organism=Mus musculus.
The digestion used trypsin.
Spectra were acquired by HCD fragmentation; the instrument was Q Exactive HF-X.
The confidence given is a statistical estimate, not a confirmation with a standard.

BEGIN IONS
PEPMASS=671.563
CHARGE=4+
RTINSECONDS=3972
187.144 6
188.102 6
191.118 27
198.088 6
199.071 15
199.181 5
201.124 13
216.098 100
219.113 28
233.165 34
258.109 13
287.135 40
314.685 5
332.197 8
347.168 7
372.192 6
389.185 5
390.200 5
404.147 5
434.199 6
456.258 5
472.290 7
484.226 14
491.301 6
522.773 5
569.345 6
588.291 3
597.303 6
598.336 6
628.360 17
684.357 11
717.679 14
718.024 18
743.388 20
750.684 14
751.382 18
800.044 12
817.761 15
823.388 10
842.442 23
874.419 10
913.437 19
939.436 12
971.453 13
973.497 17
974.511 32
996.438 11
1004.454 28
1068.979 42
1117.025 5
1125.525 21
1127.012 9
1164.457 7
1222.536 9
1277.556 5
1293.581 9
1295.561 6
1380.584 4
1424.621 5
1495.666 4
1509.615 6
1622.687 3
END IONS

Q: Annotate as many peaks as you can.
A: a2 at 188.102, internal AF-CO at 191.118, b2-H2O at 198.088, b2-NH3 at 199.071, b2 at 216.098, internal AF at 219.113, b3 at 287.135, y5²⁺ at 314.685, internal AFI at 332.197, internal FIE-H2O at 372.192, internal FIE at 390.200, b4 at 434.199, y4 at 491.301, y9²⁺ at 522.773, y10²⁺ at 588.291, y5 at 628.360, y6 at 743.388, y19³⁺ at 750.684, y21³⁺ at 823.388, y15²⁺ at 874.419, y8 at 973.497, y17²⁺ at 1004.454, y18²⁺ at 1068.979, y19²⁺ at 1125.525, b14-NH3 at 1622.687

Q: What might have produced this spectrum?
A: SQAFIEMETREDAMAMVDHCLKK (near certain, 99%)

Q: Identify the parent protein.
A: Matrin-3 (Matr3, Q8K310), residues 533 to 555 (shared; other genes: 1).

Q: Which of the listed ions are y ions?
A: y4, y5, y6, y8, y9, y10, y15, y17, y18, y19 and y21.

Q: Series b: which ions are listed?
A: b2, b3 and b4.

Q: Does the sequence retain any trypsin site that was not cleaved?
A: 2, namely after R10 and K22.